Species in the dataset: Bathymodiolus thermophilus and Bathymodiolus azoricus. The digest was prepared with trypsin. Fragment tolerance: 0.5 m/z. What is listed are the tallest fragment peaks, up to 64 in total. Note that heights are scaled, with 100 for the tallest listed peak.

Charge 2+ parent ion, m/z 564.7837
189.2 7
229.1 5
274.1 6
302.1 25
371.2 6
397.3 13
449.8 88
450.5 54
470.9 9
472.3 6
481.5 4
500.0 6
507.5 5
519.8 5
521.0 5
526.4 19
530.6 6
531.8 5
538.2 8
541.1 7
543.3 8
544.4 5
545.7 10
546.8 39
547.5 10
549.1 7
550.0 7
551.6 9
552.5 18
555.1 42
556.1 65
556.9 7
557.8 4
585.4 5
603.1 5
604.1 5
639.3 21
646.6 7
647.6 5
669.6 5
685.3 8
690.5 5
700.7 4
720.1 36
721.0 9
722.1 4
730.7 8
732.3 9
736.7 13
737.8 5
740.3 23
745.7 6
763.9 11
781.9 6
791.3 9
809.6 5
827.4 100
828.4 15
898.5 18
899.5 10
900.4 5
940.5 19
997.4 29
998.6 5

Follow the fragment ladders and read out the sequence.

From precursor m/z 564.7837 and charge 2+, the neutral mass comes to 1127.553 Da.

Starting from water plus a proton (19.018), the y series reads from the C-terminus:
y? 397.3: +378.3 = a stretch of undetermined residues
y? 526.4: +129.1 = E
y? 639.3: +112.9 = L/I
y? 740.3: +101.0 = T
y? 827.4: +87.1 = S
y? 940.5: +113.1 = L/I
y? 997.4: +56.9 = G
What is left from the last y ion to MH+: 131.2 = M

Take a proton (1.007) as the start and read the b series from the N-terminus:
b2 189.2: +188.2 = a gap that fits G + M, or S + T (order open)
b3 302.1: +112.9 = L/I
b? 732.3: +430.2 = a stretch of undetermined residues
Last b -> MH+ - H2O (whole peptide): 378.2 = a stretch of undetermined residues

What the steps support is MGLSTLE[378.3]; they leave the rest open. L = Leu or Ile.

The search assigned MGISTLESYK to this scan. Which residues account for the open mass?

378.3 = SYK (calculated 378.190)
Peptide mass: 1127.553 Da (calculated).

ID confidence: 99%
Interpreted peaks: [(827.4, "y7"), (556.1, "prec-18^2"), (997.4, "y9"), (302.1, "b3"), (740.3, "y6"), (639.3, "y5"), (526.4, "y4"), (940.5, "y8"), (828.4, "y7 isotope"), (397.3, "y3"), (732.3, "b7"), (470.9, "y8^2"), (189.2, "b2"), (472.3, "b5-18"), (274.1, "a3"), (371.2, "b4-18"), (998.6, "y9 isotope"), (585.4, "b6-18")]